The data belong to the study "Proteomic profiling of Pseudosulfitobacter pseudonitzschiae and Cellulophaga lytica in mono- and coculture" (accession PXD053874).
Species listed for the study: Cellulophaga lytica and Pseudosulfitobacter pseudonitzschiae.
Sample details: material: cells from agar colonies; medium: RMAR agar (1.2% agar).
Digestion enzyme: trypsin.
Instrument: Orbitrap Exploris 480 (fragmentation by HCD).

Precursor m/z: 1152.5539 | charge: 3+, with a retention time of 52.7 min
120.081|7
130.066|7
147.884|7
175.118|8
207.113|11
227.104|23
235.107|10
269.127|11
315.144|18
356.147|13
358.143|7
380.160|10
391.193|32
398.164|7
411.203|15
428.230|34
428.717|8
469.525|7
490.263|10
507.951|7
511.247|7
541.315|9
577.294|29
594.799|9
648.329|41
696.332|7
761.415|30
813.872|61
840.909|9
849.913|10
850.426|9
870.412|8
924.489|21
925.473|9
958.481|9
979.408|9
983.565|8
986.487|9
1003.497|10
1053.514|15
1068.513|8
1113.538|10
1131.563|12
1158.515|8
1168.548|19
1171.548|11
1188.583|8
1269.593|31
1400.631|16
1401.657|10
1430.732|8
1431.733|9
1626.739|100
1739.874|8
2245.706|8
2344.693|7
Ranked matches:
1. QWLISNNFQGLEGQTLPEMTDEYIASVSER - 99%
Modifications: none
Molecular formula: C151H231N39O52S
Calculated monoisotopic mass: 3454.6351 Da
Matched intensity: 70%
Bond coverage: 19 of 29
Protein: Phosphoribosylaminoimidazole-succinocarboxamide synthase (purC, F0REJ8)
Residues: 251-280
Neutral mass: 3454.640 Da
Peak labels: 175.118 (y1), 391.193 (y3), 490.263 (y4), 577.294 (y5), 648.329 (y6), 761.415 (y7), 924.489 (y8), 1053.514 (y9), 1168.548 (y10), 1269.593 (y11), 1400.631 (y12), 1626.739 (y14), 813.872 (y14(2+)), 870.412 (y15(2+)), 315.144 (b2), 428.230 (b3), 541.315 (b4), 1003.497 (b8), 1131.563 (b9), 1188.583 (b10), 411.203 (b3-17), 986.487 (b8-17), 1113.538 (b9-18), 1171.548 (b10-17), 227.104 (internal PE), 358.143 (internal PEM), 120.081 (F immonium)